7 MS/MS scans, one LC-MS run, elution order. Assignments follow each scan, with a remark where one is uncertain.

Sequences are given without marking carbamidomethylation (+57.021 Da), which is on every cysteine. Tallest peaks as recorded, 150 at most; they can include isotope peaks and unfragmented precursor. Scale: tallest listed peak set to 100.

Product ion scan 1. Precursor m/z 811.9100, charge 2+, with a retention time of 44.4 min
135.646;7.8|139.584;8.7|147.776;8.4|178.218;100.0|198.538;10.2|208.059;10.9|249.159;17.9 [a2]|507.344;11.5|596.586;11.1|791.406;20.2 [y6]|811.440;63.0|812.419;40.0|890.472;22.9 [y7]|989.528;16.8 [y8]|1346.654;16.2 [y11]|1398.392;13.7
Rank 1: YIDNQVVSTK(+114.04)GER
ID confidence: 0.90
Close rivals: nothing close
Theoretical neutral mass: 1621.8060 Da | Organism: Homo sapiens

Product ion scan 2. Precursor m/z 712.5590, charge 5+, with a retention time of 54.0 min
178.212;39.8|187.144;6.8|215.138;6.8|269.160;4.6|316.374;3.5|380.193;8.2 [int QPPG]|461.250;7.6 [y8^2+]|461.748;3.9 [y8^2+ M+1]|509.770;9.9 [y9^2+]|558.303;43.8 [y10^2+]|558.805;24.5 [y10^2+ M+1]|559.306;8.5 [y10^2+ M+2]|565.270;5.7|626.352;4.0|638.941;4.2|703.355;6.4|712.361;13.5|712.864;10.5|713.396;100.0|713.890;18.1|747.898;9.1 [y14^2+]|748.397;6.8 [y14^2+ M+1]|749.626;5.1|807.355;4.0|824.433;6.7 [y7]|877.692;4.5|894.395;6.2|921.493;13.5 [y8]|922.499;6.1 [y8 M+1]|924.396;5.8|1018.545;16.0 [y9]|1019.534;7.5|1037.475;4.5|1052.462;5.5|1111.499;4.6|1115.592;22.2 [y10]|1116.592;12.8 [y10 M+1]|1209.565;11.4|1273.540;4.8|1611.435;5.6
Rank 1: GAAK(+114.04)AIASASASASGPCVHQQPPGQPPPPQLSSHR
ID confidence: 0.60
Close rivals: nothing close

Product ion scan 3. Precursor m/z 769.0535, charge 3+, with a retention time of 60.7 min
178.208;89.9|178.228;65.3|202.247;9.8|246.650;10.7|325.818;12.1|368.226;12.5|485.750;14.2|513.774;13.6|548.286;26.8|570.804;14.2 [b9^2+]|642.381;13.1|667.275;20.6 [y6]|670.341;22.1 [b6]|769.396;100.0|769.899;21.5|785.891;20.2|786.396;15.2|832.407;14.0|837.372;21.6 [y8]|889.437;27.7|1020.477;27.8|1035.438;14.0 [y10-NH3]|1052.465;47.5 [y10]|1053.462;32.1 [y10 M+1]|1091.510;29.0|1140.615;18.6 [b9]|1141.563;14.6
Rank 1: SRTPLDK(+114.04)DLINTGICESSGK
ID confidence: 0.90
Close rivals: nothing close
Theoretical neutral mass: 2304.1380 Da | Organism: Homo sapiens

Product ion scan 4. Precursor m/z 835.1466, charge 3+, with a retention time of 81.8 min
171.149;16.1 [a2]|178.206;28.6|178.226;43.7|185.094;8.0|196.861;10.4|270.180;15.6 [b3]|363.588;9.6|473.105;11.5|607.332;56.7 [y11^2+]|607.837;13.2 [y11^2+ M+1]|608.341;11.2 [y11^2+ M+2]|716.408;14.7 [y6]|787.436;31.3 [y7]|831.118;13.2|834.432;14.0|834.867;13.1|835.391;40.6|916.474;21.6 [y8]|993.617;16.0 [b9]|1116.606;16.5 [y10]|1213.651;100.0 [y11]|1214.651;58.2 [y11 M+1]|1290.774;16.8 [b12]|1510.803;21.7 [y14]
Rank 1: VVALASK(+114.04)PLPTVPSLEAAQQLTR
ID confidence: 0.90
Close rivals: nothing close
Theoretical neutral mass: 2502.4170 Da | Organism: Homo sapiens

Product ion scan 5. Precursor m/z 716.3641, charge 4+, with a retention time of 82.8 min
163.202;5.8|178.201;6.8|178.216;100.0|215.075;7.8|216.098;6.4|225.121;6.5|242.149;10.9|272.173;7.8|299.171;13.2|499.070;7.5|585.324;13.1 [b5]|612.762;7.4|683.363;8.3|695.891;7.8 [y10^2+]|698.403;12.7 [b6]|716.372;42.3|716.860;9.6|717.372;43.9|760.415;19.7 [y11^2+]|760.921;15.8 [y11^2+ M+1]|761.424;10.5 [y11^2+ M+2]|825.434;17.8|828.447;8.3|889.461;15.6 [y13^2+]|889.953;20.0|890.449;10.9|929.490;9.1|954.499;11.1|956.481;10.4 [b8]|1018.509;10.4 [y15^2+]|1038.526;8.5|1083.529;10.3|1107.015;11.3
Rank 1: KVEEVLEEEEEEYVVEK(+114.04)VLDRR
ID confidence: 0.90
Close rivals: nothing close
Theoretical neutral mass: 2861.4294 Da | Organism: Homo sapiens

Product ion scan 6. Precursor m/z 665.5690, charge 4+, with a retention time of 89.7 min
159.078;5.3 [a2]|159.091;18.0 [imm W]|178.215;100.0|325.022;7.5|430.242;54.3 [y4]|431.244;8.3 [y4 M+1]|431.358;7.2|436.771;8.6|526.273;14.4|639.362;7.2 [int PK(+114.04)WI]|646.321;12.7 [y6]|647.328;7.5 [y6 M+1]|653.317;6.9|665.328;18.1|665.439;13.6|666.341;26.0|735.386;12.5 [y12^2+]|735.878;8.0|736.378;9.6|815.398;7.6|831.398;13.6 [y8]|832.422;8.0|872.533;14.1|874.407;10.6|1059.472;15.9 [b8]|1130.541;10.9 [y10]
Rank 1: ADWLSHYWMPK(+114.04)WINATDPSAR
ID confidence: 0.90
Close rivals: nothing close
Theoretical neutral mass: 2658.2438 Da | Organism: Homo sapiens

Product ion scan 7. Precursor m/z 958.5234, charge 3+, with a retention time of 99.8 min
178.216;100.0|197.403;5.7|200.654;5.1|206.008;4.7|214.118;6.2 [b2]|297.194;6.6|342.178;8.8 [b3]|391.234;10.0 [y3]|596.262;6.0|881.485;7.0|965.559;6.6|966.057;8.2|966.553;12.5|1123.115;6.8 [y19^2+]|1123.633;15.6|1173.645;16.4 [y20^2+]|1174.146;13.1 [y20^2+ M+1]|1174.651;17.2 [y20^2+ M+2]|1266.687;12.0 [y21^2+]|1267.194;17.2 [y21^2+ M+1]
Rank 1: VNQWTTNVVEQTLSQLTK(+114.04)LGKPFK
ID confidence: 0.35
Close rivals: VNQWTTNVVEQTLSQLTKLGK(+114.04)PFK (0.25)

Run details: The sample was sourced from Homo sapiens. Sample conditions: strain: HEK293T; material: cells; genotype: mysterin RING finger and ATPase mutant (H4014N/K2426A/K2775A) overexpression; extract: K-ε-GG ubiquitin remnant peptide enrichment. Digestion protease: trypsin. The instrument was Orbitrap Fusion Lumos, and the fragmentation method was HCD.